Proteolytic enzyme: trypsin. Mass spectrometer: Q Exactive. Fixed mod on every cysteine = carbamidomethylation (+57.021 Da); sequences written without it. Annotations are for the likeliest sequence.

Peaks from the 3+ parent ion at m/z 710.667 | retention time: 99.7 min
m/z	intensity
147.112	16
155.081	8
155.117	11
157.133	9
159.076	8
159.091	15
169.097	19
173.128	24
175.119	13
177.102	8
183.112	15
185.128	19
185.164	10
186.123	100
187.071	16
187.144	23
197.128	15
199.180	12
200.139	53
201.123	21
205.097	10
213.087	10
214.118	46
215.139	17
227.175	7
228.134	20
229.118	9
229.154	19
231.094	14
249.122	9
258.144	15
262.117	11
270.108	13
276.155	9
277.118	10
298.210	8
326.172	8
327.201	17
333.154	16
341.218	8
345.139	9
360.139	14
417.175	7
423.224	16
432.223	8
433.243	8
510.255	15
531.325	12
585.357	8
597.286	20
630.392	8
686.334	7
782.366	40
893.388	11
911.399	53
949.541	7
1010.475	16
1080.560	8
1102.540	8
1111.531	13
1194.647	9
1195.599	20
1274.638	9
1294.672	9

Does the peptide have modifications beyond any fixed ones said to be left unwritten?
The answer is no.

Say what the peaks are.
[(147.112, "y1"), (276.155, "y2"), (423.224, "y3"), (510.255, "y4"), (597.286, "y5"), (782.366, "y7"), (911.399, "y8"), (1010.475, "y9"), (1111.531, "y10"), (214.118, "b2"), (327.201, "b3"), (686.334, "b6"), (258.144, "y2-H2O"), (186.123, "a2"), (360.139, "internal TEE")]

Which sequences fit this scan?
1) NVLTEEFGETVEANSSFEK	almost certain

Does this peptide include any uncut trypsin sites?
Zero missed sites.